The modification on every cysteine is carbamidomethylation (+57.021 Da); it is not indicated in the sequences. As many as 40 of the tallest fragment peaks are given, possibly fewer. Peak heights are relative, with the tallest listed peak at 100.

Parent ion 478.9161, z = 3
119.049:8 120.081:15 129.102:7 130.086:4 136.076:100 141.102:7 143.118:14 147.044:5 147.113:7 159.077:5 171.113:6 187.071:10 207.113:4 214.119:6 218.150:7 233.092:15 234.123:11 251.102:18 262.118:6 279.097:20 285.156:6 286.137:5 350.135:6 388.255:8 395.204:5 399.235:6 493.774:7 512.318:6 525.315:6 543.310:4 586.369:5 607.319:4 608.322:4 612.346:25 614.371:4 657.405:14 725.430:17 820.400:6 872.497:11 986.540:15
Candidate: YDAVNFISHGIAK
Assignment confidence: firm, 99%
Elemental formula: C66H99N17O19; Observed mass: 1433.726 Da; Residues the ladder does not order: Y1-D2, G10-I11
Peak assignments:
- 147.113: y1
- 218.150: y2
- 388.255: y4
- 525.315: y5
- 612.346: y6
- 725.430: y7
- 872.497: y8
- 986.540: y9
- 493.774: y9 2+
- 543.310: y10 2+
- 279.097: b2
- 350.135: b3
- 129.102: y1-H2O
- 130.086: y1-NH3
- 251.102: a2
- 143.118: internal-AV-CO
- 159.077: internal-DA-CO
- 171.113: internal-AV
- 187.071: internal-DA
- 214.119: internal-VN
- 234.123: internal-NF-CO
- 262.118: internal-NF
- 285.156: internal-AVN
- 286.137: internal-DAV
- 395.204: internal-ISHG
- 120.081: immonium F
- 136.076: immonium Y

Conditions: Organism: Methylocystis hydrogenophila. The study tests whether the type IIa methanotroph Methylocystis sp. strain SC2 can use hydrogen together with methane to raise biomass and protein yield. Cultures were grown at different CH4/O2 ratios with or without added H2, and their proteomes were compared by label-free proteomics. Sample details: strain: SC2; material: cells. Cleaved with trypsin. Spectra from Q Exactive.